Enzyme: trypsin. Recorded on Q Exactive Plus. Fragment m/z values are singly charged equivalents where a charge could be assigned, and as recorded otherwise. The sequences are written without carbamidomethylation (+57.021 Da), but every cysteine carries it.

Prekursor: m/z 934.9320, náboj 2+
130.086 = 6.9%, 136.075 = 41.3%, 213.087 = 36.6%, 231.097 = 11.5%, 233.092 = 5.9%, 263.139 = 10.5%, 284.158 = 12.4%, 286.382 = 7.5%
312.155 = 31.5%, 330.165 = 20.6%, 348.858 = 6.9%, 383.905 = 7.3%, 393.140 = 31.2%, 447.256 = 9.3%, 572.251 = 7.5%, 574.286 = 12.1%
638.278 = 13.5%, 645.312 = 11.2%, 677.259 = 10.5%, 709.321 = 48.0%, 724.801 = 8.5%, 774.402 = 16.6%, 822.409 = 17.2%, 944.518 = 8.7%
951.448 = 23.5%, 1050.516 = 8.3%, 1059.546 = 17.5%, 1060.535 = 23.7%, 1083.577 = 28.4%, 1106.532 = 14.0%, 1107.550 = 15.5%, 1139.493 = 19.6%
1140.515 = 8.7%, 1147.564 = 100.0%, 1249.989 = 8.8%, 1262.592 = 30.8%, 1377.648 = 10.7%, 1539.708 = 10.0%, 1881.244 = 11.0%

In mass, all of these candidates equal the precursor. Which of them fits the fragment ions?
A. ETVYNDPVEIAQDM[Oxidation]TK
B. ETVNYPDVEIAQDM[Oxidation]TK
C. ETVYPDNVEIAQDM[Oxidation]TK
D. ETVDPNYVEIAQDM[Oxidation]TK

Best fit: A
Matched b and y ion counts: 11 for A, 9 for B, 8 for C and 8 for D.

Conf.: 99%
Identified fragments: 1147.564 = y10, 709.321 = y6, 136.075 = Y immonium, 213.087 = b2-H2O, 312.155 = b3-H2O, 393.140 = internal YND, 1262.592 = y11, 951.448 = y8, 330.165 = b3, 822.409 = y7, 638.278 = y5, 574.286 = y10^2, 231.097 = b2, 263.139 = internal VY, 1539.708 = y13, 1050.516 = y9, 130.086 = y1-NH3